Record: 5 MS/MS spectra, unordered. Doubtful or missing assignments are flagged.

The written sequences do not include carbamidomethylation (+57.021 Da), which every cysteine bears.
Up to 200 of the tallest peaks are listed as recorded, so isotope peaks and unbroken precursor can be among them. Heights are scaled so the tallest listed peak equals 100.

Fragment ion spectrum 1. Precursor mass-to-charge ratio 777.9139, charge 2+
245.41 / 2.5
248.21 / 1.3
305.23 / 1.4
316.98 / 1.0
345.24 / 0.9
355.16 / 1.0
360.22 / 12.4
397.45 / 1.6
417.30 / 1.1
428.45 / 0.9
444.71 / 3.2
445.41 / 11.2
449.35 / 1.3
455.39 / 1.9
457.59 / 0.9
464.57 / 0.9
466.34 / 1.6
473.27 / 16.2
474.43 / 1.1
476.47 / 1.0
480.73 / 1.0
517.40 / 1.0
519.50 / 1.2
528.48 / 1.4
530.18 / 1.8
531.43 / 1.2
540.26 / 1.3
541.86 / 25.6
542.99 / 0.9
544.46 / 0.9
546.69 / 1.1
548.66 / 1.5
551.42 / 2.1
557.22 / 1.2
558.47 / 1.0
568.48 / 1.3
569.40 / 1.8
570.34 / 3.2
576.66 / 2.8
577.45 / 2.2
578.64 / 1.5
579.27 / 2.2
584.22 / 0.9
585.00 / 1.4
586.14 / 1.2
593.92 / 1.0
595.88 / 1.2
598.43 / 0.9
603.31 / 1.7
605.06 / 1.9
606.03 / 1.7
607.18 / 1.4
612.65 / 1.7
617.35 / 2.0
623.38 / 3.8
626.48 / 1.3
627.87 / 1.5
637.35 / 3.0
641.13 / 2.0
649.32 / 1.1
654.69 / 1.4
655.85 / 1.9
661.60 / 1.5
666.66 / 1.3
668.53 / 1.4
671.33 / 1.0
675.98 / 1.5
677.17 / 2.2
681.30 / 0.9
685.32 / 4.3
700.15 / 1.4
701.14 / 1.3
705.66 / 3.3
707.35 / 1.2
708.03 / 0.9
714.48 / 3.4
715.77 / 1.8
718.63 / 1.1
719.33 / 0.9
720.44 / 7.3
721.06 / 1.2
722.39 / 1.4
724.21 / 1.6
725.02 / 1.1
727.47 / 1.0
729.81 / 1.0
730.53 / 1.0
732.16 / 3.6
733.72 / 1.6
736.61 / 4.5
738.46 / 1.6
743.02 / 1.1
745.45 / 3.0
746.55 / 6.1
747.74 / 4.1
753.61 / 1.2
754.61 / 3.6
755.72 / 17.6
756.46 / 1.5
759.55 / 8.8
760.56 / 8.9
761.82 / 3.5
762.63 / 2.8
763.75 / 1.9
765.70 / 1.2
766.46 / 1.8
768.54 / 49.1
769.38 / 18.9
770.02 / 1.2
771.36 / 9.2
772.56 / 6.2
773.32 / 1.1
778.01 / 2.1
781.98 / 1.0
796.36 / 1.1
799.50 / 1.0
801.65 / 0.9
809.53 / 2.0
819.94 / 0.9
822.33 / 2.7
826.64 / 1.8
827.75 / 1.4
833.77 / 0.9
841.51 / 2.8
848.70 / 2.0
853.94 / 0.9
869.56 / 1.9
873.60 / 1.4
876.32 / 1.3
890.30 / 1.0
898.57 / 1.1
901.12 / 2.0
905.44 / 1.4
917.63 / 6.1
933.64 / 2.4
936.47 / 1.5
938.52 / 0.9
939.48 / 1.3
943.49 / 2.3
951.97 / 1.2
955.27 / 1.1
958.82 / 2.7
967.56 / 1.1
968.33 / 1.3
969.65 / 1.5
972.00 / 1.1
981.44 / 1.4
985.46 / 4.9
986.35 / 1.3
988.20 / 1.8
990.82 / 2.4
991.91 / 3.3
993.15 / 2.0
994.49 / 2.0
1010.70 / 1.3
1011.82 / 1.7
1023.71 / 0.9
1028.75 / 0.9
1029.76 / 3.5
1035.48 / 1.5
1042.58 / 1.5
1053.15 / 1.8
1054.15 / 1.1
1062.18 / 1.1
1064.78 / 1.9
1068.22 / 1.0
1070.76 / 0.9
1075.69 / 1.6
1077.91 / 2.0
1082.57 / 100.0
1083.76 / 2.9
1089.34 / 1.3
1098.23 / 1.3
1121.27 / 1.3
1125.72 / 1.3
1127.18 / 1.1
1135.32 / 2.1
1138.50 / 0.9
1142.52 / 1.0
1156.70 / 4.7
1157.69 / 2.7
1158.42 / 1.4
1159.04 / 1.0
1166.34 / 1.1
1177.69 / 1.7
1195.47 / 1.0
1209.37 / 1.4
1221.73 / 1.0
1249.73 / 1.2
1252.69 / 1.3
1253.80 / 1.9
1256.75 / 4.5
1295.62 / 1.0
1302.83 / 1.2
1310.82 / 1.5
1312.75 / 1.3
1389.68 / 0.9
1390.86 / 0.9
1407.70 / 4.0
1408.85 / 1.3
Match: MLDIPPAAESLNGVK
Assignment confidence: firm, 99%
Share of listed intensity explained: 37%
Precursor neutral mass: 1553.813 Da
Cleavage: one end was not made by the enzyme
Labelled peaks: 1082.57 = y11 | 768.54 = p-H2O^2+ | 541.86 = y11^2+ | 473.27 = b4 | 360.22 = b3 | 720.44 = b7-H2O | 746.55 = y7 | 570.34 = b5 | 1083.76 = y11 isotope | 617.35 = y6 | 474.43 = b4 isotope

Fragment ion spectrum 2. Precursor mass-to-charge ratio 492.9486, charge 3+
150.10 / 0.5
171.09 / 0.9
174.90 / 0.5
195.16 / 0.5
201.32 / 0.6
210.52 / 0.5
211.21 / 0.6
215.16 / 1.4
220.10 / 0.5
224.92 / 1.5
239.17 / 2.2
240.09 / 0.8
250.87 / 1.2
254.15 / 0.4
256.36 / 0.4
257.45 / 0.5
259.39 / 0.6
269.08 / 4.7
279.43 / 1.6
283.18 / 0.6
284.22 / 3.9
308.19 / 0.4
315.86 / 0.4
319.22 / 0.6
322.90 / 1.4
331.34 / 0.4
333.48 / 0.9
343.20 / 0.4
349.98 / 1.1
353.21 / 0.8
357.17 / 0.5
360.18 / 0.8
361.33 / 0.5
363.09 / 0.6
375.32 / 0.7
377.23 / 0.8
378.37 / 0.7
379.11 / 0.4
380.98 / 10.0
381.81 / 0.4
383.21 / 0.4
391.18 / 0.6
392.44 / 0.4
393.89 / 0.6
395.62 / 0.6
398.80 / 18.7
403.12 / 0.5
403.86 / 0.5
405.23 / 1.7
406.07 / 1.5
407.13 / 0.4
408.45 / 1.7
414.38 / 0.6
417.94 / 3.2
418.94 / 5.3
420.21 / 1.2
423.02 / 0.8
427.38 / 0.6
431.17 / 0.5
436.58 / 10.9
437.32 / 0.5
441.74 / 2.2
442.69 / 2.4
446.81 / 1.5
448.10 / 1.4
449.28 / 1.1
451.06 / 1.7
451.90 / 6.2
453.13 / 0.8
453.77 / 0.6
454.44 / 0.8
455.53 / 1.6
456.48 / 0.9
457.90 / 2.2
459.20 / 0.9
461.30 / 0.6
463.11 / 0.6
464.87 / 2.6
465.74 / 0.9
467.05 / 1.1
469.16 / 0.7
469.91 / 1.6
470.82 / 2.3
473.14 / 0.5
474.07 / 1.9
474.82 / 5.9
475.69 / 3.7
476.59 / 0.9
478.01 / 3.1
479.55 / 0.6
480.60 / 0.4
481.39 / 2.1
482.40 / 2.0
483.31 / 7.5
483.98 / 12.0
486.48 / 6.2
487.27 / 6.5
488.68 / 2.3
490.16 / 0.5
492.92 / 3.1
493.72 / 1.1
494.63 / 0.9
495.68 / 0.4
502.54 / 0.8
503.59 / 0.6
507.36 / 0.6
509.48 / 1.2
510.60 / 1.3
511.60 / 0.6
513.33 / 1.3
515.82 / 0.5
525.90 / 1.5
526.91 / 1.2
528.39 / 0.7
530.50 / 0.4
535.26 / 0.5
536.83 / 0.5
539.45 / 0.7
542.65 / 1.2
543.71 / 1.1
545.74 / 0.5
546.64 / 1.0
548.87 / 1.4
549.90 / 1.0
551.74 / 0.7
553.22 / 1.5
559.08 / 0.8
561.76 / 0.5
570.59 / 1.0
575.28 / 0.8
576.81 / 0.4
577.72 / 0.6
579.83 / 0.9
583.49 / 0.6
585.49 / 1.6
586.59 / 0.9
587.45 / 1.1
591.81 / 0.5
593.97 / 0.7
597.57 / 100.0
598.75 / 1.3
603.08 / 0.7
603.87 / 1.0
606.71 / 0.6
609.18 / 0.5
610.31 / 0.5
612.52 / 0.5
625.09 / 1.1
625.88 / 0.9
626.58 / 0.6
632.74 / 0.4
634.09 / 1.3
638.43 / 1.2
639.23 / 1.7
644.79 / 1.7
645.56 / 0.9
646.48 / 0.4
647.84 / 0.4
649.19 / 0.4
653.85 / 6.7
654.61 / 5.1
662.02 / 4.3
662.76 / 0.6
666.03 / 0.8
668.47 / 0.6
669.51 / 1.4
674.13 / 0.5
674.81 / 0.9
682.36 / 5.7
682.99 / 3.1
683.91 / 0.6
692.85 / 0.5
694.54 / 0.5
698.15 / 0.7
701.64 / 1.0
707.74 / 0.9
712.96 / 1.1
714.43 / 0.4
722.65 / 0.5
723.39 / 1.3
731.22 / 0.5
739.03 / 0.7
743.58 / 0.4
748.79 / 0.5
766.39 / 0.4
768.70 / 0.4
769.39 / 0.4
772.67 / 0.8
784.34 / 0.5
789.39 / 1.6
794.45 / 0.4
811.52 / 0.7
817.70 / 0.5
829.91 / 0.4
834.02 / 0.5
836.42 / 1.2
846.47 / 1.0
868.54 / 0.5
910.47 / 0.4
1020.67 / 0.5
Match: LGIPWVIIGHSER
Assignment confidence: firm, 99%
Share of listed intensity explained: 40%
Precursor neutral mass: 1475.824 Da
Cleavage: one end was not made by the enzyme
Labelled peaks: 597.57 = y10^2+ | 398.80 = y10^3+ | 436.58 = y11^3+ | 380.98 = b4 or b7-H2O^2+ | 653.85 = y11^2+ | 682.36 = y12^2+ | 284.22 = b3

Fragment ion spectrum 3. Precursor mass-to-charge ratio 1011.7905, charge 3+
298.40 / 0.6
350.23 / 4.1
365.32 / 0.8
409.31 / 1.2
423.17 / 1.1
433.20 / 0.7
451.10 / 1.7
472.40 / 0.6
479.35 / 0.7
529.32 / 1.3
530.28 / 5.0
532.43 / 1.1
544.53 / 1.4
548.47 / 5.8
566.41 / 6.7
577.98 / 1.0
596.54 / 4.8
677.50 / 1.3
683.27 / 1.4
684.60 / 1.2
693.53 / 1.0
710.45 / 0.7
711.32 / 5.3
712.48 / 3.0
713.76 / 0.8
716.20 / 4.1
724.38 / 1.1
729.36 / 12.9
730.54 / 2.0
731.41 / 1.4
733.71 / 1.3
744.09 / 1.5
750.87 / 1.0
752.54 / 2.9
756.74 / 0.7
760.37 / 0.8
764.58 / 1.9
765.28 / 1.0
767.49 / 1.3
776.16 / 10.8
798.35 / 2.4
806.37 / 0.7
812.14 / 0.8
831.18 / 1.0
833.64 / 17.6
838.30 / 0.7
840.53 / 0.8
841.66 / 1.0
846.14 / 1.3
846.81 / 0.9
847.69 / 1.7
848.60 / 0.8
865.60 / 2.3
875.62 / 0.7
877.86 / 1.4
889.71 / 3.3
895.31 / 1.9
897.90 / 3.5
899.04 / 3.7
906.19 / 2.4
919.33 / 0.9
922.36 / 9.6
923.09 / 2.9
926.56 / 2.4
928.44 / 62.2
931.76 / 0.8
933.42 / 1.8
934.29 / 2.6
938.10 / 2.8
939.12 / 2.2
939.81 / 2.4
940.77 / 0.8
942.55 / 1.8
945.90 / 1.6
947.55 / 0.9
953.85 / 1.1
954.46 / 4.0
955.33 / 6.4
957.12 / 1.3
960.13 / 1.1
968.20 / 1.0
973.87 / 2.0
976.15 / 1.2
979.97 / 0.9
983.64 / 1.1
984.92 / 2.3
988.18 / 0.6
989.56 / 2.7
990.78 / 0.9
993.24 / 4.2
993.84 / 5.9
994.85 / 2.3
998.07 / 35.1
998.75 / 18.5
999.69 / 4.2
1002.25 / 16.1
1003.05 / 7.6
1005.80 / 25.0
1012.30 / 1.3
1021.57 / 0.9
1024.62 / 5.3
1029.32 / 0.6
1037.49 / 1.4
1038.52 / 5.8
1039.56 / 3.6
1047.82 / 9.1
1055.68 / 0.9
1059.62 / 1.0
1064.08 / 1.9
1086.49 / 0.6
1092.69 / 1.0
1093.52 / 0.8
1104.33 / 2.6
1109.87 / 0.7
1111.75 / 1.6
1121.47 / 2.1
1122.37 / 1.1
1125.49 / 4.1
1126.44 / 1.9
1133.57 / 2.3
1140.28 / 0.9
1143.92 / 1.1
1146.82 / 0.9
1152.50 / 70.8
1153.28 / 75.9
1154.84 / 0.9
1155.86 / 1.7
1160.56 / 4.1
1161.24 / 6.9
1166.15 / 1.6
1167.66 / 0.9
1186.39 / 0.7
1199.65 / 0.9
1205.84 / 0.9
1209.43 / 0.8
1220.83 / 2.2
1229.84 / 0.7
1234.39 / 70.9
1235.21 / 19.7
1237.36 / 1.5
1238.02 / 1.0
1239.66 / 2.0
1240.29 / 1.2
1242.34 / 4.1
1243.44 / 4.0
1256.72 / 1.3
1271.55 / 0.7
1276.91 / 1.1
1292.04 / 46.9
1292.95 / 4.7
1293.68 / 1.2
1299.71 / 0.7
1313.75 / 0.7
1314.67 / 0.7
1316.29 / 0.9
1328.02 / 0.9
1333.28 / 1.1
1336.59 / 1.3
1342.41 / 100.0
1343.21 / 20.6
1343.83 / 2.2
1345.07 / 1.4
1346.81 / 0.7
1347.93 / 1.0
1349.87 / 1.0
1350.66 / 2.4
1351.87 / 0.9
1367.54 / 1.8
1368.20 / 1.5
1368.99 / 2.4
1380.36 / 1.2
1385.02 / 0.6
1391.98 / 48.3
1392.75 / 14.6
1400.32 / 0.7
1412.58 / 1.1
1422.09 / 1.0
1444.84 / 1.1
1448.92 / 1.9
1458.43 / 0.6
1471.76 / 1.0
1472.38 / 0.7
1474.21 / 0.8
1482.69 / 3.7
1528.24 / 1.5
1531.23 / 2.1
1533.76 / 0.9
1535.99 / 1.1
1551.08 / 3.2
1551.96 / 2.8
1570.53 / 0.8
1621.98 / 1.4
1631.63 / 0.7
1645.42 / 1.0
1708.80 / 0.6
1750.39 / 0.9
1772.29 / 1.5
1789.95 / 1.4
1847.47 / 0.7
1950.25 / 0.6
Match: SYVTDYPIVSIEDPFDQDDWEHYAK selected as M+1
Assignment confidence: firm, 99%
Share of listed intensity explained: 57%
Precursor neutral mass: 3032.350 Da (M+1 peak)
Labelled peaks: 1342.41 = y22^2+ | 1234.39 = y20^2+ | 1152.50 = y19^2+ | 928.44 = y23^3+ | 1391.98 = y23^2+ | 1292.04 = y21^2+ | 998.07 = y16^2+ | 1005.80 = p-H2O^3+ | 833.64 = y13^2+ or y6 | 729.36 = b6 | 776.16 = y12^2+ | 922.36 = y23-H2O^3+ or b8-NH3 | 1047.82 = y17^2+ | 566.41 = b5 | 548.47 = b5-H2O | 711.32 = b6-H2O | 596.54 = y9^2+ | 1125.49 = b10 | 350.23 = b3 | 954.46 = y15^2+ | 1482.69 = b13 | 897.90 = y14^2+ | 712.48 = b6-H2O isotope | 1104.33 = y18^2+ | 1220.83 = b11-H2O | 730.54 = b6 isotope | 1126.44 = b10 isotope

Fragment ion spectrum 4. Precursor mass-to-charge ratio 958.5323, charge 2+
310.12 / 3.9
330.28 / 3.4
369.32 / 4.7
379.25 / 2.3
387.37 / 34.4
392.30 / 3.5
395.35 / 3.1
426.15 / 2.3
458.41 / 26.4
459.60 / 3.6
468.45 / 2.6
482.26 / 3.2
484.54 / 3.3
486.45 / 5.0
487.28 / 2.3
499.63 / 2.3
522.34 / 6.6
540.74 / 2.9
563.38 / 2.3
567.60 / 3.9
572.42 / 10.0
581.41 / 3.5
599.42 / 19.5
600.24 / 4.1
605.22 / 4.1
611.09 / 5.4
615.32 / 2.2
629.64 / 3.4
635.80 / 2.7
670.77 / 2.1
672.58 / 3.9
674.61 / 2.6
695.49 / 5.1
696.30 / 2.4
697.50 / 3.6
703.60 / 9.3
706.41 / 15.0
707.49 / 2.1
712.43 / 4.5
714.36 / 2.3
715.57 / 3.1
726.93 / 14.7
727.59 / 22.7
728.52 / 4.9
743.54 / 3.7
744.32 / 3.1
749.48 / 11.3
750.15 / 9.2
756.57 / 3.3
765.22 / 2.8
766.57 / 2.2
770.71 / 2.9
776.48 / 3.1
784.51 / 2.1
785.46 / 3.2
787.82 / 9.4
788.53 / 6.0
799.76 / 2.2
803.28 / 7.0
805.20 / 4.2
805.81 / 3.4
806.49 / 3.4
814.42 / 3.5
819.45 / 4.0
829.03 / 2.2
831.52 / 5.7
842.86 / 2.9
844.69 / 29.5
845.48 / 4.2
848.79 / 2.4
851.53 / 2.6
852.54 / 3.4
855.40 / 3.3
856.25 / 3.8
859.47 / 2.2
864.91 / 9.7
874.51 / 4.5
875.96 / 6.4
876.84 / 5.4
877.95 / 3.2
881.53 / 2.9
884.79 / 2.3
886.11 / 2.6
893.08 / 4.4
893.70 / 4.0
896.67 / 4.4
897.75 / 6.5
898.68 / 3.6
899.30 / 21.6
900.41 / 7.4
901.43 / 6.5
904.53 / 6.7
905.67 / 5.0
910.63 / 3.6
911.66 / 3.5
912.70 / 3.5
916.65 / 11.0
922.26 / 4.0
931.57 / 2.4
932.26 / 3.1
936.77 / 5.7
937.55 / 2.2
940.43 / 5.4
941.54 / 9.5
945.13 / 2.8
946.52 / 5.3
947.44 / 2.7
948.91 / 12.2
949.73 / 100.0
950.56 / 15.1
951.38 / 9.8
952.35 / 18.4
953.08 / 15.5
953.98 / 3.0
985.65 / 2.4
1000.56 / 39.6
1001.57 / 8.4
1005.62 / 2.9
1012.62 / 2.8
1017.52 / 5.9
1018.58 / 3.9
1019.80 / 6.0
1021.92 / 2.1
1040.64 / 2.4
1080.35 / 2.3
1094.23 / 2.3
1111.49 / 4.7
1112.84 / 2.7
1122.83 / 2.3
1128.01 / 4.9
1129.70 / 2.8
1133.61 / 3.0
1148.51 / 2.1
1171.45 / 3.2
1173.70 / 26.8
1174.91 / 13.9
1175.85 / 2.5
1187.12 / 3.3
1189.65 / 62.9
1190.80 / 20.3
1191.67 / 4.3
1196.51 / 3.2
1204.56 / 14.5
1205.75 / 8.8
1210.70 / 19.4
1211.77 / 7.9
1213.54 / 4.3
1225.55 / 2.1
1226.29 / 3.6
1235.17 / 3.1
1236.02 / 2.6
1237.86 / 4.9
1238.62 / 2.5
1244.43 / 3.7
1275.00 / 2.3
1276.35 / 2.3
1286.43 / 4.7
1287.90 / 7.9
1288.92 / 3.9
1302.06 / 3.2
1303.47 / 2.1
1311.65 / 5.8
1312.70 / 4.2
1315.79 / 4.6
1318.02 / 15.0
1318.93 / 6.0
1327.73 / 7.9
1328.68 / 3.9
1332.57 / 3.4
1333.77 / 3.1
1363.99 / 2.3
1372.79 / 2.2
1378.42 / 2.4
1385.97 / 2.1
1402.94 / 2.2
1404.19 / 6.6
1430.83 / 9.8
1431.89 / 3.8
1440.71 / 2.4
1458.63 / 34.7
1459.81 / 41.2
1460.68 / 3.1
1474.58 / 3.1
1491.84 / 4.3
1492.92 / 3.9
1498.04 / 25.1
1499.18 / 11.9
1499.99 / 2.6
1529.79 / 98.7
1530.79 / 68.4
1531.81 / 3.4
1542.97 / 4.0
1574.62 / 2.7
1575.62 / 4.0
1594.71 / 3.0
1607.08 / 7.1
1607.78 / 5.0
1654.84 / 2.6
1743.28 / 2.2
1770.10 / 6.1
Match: VETGVLKPGMVVTFAPTGL
Assignment confidence: fair, 75%
Not ruled out: VETGVIKPGMVVTFAPTGL, speculative, 20%
Precursor neutral mass: 1915.050 Da
Labelled peaks, taking the likeliest candidate: 949.73 = p-H2O^2+ | 1529.79 = y15 | 1530.79 = y15 isotope | 1189.65 = y12 | 1458.63 = b14 | 387.37 = y4 or b4 | 844.69 = y17^2+ | 458.41 = y5 | 727.59 = b7 | 1190.80 = y12 isotope | 599.42 = b6 | 1210.70 = b12 | 1318.02 = y13 | 706.41 = y7 | 1430.83 = y14 | 1211.77 = b12 isotope | 904.53 = y9 | 1318.93 = y13 isotope | 486.45 = b5 | 905.67 = y9 isotope | 728.52 = b7 isotope | 600.24 = b6 isotope | 1431.89 = y14 isotope | 459.60 = y5 isotope | 581.41 = b6-H2O | 806.49 = b8-H2O | 330.28 = b3 | 881.53 = b9 | 1012.62 = b10 | 707.49 = y7 isotope

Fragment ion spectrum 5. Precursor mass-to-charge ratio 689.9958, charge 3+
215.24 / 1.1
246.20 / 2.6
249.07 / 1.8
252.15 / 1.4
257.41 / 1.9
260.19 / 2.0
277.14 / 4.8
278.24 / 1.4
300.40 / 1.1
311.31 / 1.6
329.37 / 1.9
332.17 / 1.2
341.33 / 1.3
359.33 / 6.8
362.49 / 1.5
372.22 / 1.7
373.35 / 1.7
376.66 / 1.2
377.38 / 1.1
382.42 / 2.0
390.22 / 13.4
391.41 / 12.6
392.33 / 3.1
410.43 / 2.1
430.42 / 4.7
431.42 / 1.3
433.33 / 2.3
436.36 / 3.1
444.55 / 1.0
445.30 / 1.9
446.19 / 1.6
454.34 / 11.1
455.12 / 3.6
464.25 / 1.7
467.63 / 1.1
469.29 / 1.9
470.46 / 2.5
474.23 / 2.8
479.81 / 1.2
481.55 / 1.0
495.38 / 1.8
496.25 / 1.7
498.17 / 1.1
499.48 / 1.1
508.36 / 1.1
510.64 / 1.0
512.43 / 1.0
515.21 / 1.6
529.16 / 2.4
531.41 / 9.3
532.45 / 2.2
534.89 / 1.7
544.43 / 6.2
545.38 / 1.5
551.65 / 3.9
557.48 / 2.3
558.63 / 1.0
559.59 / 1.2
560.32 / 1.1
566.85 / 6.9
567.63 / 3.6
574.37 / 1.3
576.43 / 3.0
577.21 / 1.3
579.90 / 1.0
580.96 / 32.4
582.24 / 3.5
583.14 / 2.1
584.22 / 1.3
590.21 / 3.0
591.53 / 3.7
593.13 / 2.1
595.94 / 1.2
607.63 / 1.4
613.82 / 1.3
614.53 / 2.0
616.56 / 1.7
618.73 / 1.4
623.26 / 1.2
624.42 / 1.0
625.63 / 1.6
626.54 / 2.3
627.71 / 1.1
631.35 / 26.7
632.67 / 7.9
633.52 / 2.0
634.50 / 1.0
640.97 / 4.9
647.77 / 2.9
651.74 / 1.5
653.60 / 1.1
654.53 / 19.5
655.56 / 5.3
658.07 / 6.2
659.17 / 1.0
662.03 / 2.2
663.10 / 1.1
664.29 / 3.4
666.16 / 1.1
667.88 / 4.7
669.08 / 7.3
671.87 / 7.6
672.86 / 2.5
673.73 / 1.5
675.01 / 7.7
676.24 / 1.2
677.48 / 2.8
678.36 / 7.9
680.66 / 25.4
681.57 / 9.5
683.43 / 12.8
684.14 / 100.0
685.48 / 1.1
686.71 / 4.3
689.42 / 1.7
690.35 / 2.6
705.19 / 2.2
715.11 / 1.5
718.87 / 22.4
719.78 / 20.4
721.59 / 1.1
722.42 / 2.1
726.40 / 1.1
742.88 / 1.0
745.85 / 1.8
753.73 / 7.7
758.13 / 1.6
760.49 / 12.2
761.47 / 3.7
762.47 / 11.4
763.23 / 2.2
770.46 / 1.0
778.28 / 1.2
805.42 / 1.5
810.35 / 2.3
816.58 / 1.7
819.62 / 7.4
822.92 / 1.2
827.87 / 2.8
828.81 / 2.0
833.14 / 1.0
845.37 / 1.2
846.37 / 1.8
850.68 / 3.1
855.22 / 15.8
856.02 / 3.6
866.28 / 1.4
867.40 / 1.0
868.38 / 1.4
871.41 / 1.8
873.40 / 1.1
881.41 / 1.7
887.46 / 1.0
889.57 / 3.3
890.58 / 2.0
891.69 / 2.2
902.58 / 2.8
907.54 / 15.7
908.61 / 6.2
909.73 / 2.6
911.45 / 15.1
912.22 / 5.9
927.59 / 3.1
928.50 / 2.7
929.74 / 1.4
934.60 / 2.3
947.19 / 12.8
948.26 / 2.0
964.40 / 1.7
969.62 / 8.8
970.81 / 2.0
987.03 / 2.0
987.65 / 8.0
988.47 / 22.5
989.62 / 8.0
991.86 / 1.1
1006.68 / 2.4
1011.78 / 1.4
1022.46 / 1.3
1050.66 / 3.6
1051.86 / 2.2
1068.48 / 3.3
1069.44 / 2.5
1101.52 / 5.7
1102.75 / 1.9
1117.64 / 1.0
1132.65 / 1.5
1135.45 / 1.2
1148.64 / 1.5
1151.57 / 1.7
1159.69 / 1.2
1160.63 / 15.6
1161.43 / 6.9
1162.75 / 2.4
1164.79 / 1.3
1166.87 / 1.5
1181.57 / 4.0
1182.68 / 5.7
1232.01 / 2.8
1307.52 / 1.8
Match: DCVMLSGESAAGAYPELAVK
Assignment confidence: speculative, 25%
Precursor neutral mass: 2066.966 Da
Labelled peaks: 684.14 = p-H2O^3+ | 580.96 = b12-H2O^2+ | 430.42 = y4 | 246.20 = y2 | 431.42 = y4 isotope

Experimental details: The peptides come from proteins digested with trypsin. Data were collected on LTQ Orbitrap. Fragment m/z values are accurate only to about 0.5.